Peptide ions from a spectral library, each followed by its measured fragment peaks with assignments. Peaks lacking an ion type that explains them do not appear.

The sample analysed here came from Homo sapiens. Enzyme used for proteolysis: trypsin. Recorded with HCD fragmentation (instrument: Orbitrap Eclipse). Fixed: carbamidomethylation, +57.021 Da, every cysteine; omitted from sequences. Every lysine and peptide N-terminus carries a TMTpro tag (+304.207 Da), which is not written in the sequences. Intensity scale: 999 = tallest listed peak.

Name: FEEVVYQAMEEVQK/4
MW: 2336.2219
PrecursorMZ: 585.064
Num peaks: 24
120.081 258 immonium F
136.076 517 immonium Y
203.085 89 internal-AM
259.092 115 internal-EE
261.091 159 internal-ME
281.679 133 y(2)-NH3++
292.129 368 internal-YQ
305.215 213 intact tag
332.127 81 internal-AME
363.167 186 internal-YQA
390.133 96 internal-MEE
424.288 93 a(1)
451.320 882 y(1)
452.283 320 b(1)
562.352 463 y(2)-NH3
579.379 514 y(2)
581.325 272 b(2)
678.448 157 y(3)
682.372 132 a(3)
710.368 999 b(3)
781.440 124 a(4)
809.437 790 b(4)
908.505 553 b(5)
1071.568 140 b(6)
How sure: secure

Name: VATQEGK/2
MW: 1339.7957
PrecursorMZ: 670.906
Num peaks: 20
305.214 489 intact tag
376.287 486 a(1)
404.282 999 b(1)
451.319 245 y(1)
475.319 515 b(2)
508.341 578 y(2)
558.356 62 b(3)-H2O
576.367 295 b(3)
619.372 64 y(3)-H2O
637.383 299 y(3)
661.899 74 parent-H2O++
686.414 95 b(4)-H2O
704.425 289 b(4)
748.415 92 y(4)-NH3
765.442 200 y(4)
805.472 81 a(5)
833.467 355 b(5)
866.488 338 y(5)
890.488 110 b(6)
937.525 529 y(6)
How sure: secure

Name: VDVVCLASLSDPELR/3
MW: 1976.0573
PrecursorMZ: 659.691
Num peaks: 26
173.128 42 internal-SL-CO
175.118 124 y(1)
201.122 38 internal-SL
227.102 55 internal-PE
246.126 113 internal-CL-CO
271.175 35 y(2)-NH3
274.121 54 internal-CL
288.202 278 y(2)
305.213 40 intact tag
345.158 44 internal-CLA
404.281 86 b(1)
497.270 87 y(4)-NH3
514.297 999 y(4)
519.308 403 b(2)
590.382 50 a(3)
618.376 617 b(3)
629.323 45 y(5)
716.355 178 y(6)
717.444 517 b(4)
829.439 83 y(7)
849.479 38 a(5)
877.473 266 b(5)
916.470 197 y(8)
917.472 208 y(8) iso1
987.506 107 y(9)
1130.615 38 b(8)-H2O
How sure: secure

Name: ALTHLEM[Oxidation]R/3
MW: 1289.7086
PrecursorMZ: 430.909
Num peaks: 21
110.071 999 immonium H
175.118 222 y(1)
258.155 644 y(2)-CH4SO
305.213 399 intact tag
348.255 225 a(1)
355.218 103 b(4)-H2O++
364.223 278 b(4)++
376.250 982 b(1)
387.197 424 y(3)-CH4SO
409.575 234 parent-CH4SO+++
451.195 115 y(3)
461.338 100 a(2)
489.333 719 b(2)
500.280 998 y(4)-CH4SO
562.385 111 a(3)
564.278 166 y(4)
572.370 296 b(3)-H2O
590.380 727 b(3)
637.338 452 y(5)-CH4SO
738.385 249 y(6)-CH4SO
851.469 144 y(7)-CH4SO
How sure: secure